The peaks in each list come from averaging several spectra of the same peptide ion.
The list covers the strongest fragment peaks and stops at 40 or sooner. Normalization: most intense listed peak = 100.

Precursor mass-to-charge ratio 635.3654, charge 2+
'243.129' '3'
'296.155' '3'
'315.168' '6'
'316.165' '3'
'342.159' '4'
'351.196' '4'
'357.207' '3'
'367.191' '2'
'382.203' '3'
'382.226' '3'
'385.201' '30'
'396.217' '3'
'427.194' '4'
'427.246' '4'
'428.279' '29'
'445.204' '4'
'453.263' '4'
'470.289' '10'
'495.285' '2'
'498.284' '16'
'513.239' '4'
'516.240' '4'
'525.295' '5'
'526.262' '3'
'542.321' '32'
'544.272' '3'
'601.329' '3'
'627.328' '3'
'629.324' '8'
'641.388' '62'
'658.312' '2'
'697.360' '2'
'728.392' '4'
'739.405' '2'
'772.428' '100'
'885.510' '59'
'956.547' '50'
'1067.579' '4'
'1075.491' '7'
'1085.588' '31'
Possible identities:
1) ALEALMVNPALK (prob. 99%)
Modifications: none | Theoretical neutral mass: 1268.7162 Da | Cleavages seen: 7 of 11
Assigned peaks:
ion	m/z
LE internal	243.13
b3-H2O	296.16
ALM internal	316.17
a4	357.21
b4-H2O	367.19
VNPA internal	382.20
b4	385.20
NPAL internal	396.22
LEAL internal	427.25
y4	428.28
EALM internal	445.20
a5	470.29
b5	498.28
y5-NH3	525.30
y5	542.32
a6	601.33
b6	629.32
y6	641.39
b7	728.39
y7	772.43
y8	885.51
y9	956.55
y10-H2O	1067.58
y10	1085.59

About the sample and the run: The sample comes from Zea mays. The technique used to fragment the peptides was CID.